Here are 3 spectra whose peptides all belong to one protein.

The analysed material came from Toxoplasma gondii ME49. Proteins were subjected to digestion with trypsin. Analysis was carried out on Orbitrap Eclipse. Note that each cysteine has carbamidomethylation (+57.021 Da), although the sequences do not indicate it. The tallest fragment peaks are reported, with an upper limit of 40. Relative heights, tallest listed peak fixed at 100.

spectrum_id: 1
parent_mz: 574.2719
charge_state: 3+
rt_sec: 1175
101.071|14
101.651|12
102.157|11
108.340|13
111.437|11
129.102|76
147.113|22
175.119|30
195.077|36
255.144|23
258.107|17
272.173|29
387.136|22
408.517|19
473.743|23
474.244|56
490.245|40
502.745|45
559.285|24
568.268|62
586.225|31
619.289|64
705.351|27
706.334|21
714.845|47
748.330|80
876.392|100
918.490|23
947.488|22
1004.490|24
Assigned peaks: 101.071 a1; 175.119 y1; 255.144 y2-NH3; 258.107 int. QE; 272.173 y2; 387.136 b3-NH3; 490.245 y4; 502.745 y8^2+; 559.285 y9^2+; 568.268 prec-H2O^3+; 586.225 b5-H2O; 619.289 y5; 714.845 y12-NH3^2+; 748.330 y6; 876.392 y7; 1004.490 y8
Best candidate: QM(ox)QEALKQEEMSPR
Match probability: 0.99

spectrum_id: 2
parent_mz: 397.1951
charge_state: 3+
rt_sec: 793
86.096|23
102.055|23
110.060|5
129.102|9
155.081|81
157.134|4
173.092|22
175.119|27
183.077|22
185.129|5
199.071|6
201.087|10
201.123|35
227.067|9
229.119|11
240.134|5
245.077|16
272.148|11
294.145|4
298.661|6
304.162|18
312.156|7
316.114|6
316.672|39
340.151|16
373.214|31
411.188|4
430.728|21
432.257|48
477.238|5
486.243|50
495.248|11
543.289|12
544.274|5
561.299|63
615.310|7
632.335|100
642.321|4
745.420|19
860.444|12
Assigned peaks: 86.096 immonium L/I; 102.055 a1; 157.134 int. LA-CO; 173.092 a2; 175.119 y1; 183.077 b2-H2O; 185.129 int. LA; 201.087 b2; 201.123 int. DL-CO; 227.067 int. ED-H2O; 229.119 int. DL; 245.077 int. ED; 272.148 y4-H2O^2+; 304.162 y2; 316.114 int. AED; 316.672 y5^2+; 373.214 y6^2+; 430.728 y7^2+; 432.257 y3; 486.243 y8-H2O^2+; 495.248 y8^2+; 543.289 y4-H2O; 544.274 y4-NH3; 561.299 y4; 615.310 y5-NH3; 632.335 y5; 745.420 y6; 860.444 y7
Best candidate: EAEDLAEKER
Match probability: 0.99

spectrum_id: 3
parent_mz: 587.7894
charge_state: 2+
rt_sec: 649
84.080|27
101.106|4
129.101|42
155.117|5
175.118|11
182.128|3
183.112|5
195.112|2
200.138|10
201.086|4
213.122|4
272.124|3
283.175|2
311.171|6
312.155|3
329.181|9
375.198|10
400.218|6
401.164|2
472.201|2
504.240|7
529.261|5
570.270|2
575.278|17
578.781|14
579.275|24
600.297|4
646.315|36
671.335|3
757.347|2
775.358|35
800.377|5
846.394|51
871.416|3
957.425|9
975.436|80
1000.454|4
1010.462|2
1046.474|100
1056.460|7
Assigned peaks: 84.080 immonium K-NH3; 101.106 a1; 175.118 y1; 182.128 b2-H2O; 183.112 b2-NH3; 200.138 b2; 201.086 int. AE; 272.124 int. AEA; 311.171 b3-H2O; 312.155 b3-NH3; 329.181 b3; 375.198 y3; 400.218 b4; 401.164 int. AEAE; 504.240 y4; 529.261 b5; 575.278 y5; 578.781 prec-H2O^2+; 579.275 prec-NH3^2+; 600.297 b6; 646.315 y6; 671.335 b7; 757.347 y7-H2O; 775.358 y7; 800.377 b8; 846.394 y8; 871.416 b9; 957.425 y9-H2O; 975.436 y9; 1000.454 b10; 1046.474 y10
Best candidate: KAEAEAAEAER
Match probability: 0.99

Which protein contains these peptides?
GAP45 (TGME49_223940, S8GEQ1).

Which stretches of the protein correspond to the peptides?
EAEDLAEKER (17-26), KAEAEAAEAER (80-90), QMQEALKQEEMSPR (142-155).

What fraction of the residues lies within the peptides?
That is 35 of 245 residues, so 14%.